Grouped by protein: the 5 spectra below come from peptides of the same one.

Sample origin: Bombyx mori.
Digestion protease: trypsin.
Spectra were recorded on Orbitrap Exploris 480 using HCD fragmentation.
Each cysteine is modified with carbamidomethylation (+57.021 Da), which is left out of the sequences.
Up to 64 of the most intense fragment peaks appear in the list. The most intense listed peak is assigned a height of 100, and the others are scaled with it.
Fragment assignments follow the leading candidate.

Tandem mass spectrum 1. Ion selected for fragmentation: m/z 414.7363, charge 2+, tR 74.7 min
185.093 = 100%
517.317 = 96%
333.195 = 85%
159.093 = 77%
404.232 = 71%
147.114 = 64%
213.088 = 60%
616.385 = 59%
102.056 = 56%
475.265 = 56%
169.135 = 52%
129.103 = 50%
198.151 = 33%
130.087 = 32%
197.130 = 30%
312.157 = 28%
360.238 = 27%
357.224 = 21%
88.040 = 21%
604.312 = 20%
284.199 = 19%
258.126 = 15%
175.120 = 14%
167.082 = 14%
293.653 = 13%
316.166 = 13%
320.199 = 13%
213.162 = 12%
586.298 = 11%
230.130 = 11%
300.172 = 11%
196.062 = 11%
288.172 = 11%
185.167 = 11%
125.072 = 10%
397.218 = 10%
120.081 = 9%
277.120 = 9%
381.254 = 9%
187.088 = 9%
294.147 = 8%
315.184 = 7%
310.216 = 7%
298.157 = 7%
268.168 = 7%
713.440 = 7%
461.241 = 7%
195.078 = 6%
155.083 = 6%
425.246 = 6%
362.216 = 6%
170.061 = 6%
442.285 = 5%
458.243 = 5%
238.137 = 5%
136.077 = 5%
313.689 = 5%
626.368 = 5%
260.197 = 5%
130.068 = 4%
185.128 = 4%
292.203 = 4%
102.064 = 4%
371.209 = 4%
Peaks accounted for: a2 (185.093) | y4 (517.317) | y2 (333.195) | immonium W (159.093) | y3 (404.232) | y1 (147.114) | b2 (213.088) | y5 (616.385) | PV-CO internal (169.135) | y1-H2O (129.103) | y1-NH3 (130.087) | PV internal (197.130) | b3 (312.157) | y6(2+) (357.224) | a1 (88.040) | VLA internal (284.199) | AW internal (258.126) | y2-NH3 (316.166) | VL internal (213.162) | AW-CO internal (230.130) | VL-CO internal (185.167) | PVLA internal (381.254) | b3-H2O (294.147) | y2-H2O (315.184) | PVL internal (310.216) | y6 (713.440) | b2-H2O (195.078) | b4 (425.246) | LA internal (185.128) | LAW internal (371.209)
Likeliest peptide: DPVLAWK, 99%

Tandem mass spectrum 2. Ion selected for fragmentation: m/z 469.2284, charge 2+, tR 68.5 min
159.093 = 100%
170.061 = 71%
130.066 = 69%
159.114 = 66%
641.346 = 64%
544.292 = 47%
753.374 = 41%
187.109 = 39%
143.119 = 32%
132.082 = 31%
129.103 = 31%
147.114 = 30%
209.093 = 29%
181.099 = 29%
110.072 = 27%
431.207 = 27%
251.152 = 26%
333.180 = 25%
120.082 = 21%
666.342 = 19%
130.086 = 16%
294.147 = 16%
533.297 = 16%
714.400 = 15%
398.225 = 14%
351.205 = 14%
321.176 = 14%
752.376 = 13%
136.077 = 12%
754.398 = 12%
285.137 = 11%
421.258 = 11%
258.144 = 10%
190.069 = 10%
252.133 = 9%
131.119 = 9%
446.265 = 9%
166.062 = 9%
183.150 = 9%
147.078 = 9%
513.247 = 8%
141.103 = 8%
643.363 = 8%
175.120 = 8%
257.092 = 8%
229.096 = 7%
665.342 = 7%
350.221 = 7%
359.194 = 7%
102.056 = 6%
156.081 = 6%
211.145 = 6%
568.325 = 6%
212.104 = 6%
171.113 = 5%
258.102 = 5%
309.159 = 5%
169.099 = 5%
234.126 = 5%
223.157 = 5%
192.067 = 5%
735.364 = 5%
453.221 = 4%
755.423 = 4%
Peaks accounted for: immonium W (159.093) | y1-H2O (129.103) | y1 (147.114) | y3 (333.180) | y1-NH3 (130.086) | y5 (533.297) | y2-H2O (258.144) | y4 (446.265) | immonium E (102.056)
Likeliest peptide: WSMSLGEK, 98%

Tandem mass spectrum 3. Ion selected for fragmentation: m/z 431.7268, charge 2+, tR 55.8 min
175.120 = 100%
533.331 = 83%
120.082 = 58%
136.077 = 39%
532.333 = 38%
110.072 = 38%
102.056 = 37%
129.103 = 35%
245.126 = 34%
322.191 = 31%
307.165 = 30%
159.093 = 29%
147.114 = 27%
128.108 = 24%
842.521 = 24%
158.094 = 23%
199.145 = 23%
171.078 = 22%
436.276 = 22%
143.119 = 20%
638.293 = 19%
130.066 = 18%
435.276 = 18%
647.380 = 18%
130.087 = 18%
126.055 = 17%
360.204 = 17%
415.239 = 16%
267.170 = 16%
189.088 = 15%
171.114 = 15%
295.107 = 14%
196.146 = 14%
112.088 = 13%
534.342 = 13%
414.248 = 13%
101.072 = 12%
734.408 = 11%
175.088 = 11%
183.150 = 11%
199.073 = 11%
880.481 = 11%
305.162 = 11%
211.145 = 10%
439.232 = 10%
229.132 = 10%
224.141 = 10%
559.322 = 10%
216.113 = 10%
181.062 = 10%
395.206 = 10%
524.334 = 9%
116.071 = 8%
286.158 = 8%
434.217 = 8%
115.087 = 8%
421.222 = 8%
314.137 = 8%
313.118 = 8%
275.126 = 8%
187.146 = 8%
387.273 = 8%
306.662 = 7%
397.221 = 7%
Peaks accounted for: y1 (175.120) | immonium F (120.082) | y4 (532.333) | a1 (102.056) | y2 (322.191) | y1-NH3 (158.094) | y3 (435.276) | a2 (189.088) | immonium R-NH3 (112.088) | b2-H2O (199.073) | y2-NH3 (305.162) | b3-H2O (313.118)
Likeliest peptide: ESNPLFR, 90%

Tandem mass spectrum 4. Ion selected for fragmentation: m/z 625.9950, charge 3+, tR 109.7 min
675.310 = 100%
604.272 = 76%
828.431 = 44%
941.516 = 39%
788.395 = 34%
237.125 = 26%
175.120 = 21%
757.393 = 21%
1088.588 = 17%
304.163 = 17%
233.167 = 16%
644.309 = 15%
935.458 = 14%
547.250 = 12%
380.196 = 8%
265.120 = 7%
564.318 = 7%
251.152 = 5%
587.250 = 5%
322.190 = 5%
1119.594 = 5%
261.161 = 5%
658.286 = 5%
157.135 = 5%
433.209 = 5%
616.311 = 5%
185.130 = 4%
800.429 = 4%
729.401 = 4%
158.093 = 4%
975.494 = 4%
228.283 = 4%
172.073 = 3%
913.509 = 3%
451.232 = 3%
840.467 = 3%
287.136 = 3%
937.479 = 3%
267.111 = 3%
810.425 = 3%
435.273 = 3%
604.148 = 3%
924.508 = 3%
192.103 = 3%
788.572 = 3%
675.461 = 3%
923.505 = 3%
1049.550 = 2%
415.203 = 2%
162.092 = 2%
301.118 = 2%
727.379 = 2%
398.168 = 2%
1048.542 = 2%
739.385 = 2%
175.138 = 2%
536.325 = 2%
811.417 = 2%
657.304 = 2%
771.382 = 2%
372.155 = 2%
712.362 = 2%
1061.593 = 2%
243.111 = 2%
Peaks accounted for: y6 (675.310) | y5 (604.272) | b7 (828.431) | b8 (941.516) | y7 (788.395) | a2 (237.125) | y1 (175.120) | b6 (757.393) | b9 (1088.588) | y2 (304.163) | IF-CO internal (233.167) | b5 (644.309) | y8 (935.458) | y4 (547.250) | LEH internal (380.196) | b2 (265.120) | HL internal (251.152) | y5-NH3 (587.250) | HLA internal (322.190) | y10 (1119.594) | IF internal (261.161) | y6-NH3 (658.286) | LA-CO internal (157.135) | y3 (433.209) | a5 (616.311) | LA internal (185.130) | a6 (729.401) | y1-NH3 (158.093) | GN internal (172.073) | EHLA internal (451.232) | y2-NH3 (287.136) | EH internal (267.111) | b7-H2O (810.425) | HLAI internal (435.273) | b8-H2O M+1 (924.508) | b8-H2O (923.505) | y9 M+1 (1049.550) | GNE internal (301.118) | y9 (1048.542) | b6-H2O (739.385) | y6-H2O (657.304) | AGNE internal (372.155) | AGN internal (243.111)
Likeliest peptide: TYLEHLAIFLAGNEER, 99%

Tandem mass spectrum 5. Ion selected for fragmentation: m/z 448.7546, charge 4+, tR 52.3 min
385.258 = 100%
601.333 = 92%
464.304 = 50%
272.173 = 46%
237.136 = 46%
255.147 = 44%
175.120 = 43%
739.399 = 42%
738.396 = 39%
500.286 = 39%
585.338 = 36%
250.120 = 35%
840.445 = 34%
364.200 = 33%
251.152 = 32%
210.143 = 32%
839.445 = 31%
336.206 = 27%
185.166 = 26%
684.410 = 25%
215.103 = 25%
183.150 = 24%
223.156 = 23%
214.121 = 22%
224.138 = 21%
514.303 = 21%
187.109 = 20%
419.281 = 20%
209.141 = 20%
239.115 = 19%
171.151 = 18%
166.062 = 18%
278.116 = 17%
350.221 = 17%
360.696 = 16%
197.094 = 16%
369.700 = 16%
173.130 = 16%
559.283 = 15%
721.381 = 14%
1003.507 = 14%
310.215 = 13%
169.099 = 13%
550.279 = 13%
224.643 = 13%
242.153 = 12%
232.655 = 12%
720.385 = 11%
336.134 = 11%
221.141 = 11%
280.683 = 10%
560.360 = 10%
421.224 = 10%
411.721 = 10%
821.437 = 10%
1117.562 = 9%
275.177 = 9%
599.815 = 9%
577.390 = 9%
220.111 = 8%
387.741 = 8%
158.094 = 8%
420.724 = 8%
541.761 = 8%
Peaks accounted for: y3 (385.258) | y5 (601.333) | b4 (464.304) | y2 (272.173) | VH internal (237.136) | y2-NH3 (255.147) | y1 (175.120) | y6 (738.396) | y4 (500.286) | NY-CO internal (250.120) | HL internal (251.152) | y7 (839.445) | VVH internal (336.206) | HL-CO internal (223.156) | VN internal (214.121) | b4-NH3(2+) (224.138) | VH-CO internal (209.141) | TH internal (239.115) | NY internal (278.116) | VHL internal (350.221) | y6-H2O(2+) (360.696) | y6(2+) (369.700) | b3-NH3 (310.215) | b4(2+) (232.655) | y6-H2O (720.385) | b5-NH3(2+) (280.683) | b5-NH3 (560.360) | y7-H2O (821.437) | b5 (577.390) | y1-NH3 (158.094)
Likeliest peptide: KVVHLVNYTHTDLPR, 99%

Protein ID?
Perilipin (692833, Q2F665).

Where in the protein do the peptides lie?
ESNPLFR (40-46), WSMSLGEK (47-54), DPVLAWK (226-232), KVVHLVNYTHTDLPR (269-283), TYLEHLAIFLAGNEER (336-351).

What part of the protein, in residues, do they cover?
In residues: 53 of 373, or 14%.